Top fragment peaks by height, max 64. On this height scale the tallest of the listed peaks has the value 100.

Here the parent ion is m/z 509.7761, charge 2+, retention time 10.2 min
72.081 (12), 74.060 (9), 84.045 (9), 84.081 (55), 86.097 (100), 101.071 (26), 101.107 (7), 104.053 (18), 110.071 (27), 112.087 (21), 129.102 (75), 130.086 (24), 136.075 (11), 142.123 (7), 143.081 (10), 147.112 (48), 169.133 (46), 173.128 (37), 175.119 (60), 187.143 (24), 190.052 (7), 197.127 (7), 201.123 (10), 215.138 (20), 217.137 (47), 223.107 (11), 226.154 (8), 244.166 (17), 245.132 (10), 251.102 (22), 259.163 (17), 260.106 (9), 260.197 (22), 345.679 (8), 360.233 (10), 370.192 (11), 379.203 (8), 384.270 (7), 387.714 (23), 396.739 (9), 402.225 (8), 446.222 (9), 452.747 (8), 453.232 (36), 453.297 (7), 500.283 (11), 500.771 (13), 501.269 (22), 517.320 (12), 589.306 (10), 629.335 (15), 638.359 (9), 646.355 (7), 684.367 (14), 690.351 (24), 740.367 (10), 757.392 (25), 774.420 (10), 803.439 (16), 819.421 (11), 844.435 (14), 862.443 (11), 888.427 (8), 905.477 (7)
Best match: LMQESVRR - 99%
Modified residues: none
Chemical formula: C41H75N15O13S
Mass error: -1.3 ppm
Backbone bonds with an ion: 4 of 7
Species: Rattus norvegicus
Precursor neutral mass: 1017.538 Da
Order not fixed by the main ion series: Q3-E4, S5-R7
Peaks accounted for:
72.08: immonium V
84.05: immonium E-H2O
86.10: immonium L/I
101.07: immonium Q
104.05: immonium M
112.09: immonium R-NH3
175.12: y1
217.14: a2
245.13: b2
259.16: y4++
379.20: y6-NH3++
387.71: y6++
453.23: y7++
500.77: prec-H2O++
517.32: y4
629.34: y5-NH3
757.39: y6-NH3
774.42: y6
844.44: b7
888.43: y7-NH3

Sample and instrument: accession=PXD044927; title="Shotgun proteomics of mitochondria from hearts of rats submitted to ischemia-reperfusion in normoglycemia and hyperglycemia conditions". The sample was sourced from Rattus norvegicus. The sample: material: cardiac mitochondria; treatment: ex vivo ischemia-reperfusion; medium: hyperglycemic Krebs-Henseleit buffer. The peptides result from digestion with trypsin. Instrument = Q Exactive HF.